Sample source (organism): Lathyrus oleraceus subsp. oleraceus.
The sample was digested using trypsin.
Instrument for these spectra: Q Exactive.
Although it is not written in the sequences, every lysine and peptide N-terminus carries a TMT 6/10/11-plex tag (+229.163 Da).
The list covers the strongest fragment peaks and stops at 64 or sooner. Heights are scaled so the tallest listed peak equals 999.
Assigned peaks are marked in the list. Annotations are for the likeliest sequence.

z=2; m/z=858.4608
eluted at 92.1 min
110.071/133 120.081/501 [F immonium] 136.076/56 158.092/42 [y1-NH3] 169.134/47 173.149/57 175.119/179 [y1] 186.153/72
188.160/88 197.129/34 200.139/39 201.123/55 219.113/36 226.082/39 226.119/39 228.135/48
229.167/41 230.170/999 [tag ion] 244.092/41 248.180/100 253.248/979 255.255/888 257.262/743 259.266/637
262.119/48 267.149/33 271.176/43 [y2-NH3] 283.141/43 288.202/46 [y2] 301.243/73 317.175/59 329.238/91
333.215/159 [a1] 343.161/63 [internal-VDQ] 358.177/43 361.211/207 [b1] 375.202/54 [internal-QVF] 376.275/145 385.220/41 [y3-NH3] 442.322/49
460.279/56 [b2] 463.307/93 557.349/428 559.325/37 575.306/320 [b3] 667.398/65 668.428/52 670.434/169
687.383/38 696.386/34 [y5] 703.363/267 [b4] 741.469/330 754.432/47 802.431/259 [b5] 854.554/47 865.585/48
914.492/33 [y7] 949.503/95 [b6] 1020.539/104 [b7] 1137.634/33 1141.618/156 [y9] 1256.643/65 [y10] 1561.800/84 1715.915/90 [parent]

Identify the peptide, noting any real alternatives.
{"MVDQVFAFFNLR": 0.99}

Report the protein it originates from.
Fe2OG dioxygenase domain-containing protein (KIW84_072556, A0A9D4VLA9, Pisum sativum), residues 111 to 122.

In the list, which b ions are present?
b1, b2, b3, b4, b5, b6 and b7.